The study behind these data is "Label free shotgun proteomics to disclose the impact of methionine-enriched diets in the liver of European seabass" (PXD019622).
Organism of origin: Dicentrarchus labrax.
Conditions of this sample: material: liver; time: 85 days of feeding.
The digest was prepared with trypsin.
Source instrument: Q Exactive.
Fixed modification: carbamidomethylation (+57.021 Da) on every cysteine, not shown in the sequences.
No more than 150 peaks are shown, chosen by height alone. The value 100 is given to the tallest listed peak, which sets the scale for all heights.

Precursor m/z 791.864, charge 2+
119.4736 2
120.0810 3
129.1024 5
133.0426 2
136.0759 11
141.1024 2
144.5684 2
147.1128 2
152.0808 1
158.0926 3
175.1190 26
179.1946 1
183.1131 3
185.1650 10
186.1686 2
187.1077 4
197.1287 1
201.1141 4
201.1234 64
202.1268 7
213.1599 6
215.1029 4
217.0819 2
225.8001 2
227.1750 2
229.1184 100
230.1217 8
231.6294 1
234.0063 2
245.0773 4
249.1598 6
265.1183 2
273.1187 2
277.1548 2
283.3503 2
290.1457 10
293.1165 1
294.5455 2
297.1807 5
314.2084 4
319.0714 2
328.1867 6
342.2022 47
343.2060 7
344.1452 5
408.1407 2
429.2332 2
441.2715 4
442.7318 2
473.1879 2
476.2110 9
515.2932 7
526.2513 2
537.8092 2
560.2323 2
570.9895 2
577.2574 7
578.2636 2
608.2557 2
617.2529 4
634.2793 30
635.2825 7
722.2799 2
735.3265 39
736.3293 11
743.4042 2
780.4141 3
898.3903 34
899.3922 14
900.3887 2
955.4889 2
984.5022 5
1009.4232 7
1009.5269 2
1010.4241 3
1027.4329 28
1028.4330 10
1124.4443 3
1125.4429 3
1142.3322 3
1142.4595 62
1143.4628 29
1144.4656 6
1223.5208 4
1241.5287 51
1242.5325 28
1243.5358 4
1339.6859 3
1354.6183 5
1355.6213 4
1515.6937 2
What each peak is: imm(Y) = 136.0759, y1-NH3 = 158.0926, y1 = 175.1190, internal IV-CO = 185.1650, internal IV-CO+i = 186.1686, internal VD-CO = 187.1077, a2 = 201.1234, a2+i = 202.1268, internal IV = 213.1599, internal VD = 215.1029, internal DE-CO = 217.0819, internal LI = 227.1750, b2 = 229.1184, b2+i = 230.1217, internal DE = 245.0773, internal YT = 265.1183, y2-NH3 = 273.1187, y2 = 290.1457, a3 = 314.2084, internal IVD = 328.1867, b3 = 342.2022, b3+i = 343.2060, internal VDE = 344.1452, internal DEY = 408.1407, b4 = 441.2715, y4 = 476.2110, y5-NH3 = 560.2323, y5 = 577.2574, y5+i = 578.2636, y6-NH3 = 617.2529, y6 = 634.2793, y6+i = 635.2825, y7 = 735.3265, y7+i = 736.3293, y8 = 898.3903, y8+i = 899.3922, y8+2i = 900.3887, y9-H2O = 1009.4232, y9-H2O+i = 1010.4241, y9 = 1027.4329, y9+i = 1028.4330, y10-H2O = 1124.4443, y10-H2O+i = 1125.4429, y10 = 1142.4595, y10+i = 1143.4628, y10+2i = 1144.4656, y11-H2O = 1223.5208, y11 = 1241.5287, y11+i = 1242.5325, y11+2i = 1243.5358, y12 = 1354.6183, y12+i = 1355.6213
First choice: DLIVDEYTGTGEDR, 99%
Mods: none
Monoisotopic mass: 1581.7158 Da
Intensity explained: 89%
Cleavages seen: 11 of 13
Protein: Carboxylesterase 2b (ces2b, A0A8P4GEB0)
Protein's organism: Dicentrarchus labrax
Observed mass: 1581.713 Da
Order taken from the database: D1-L2, G11-E12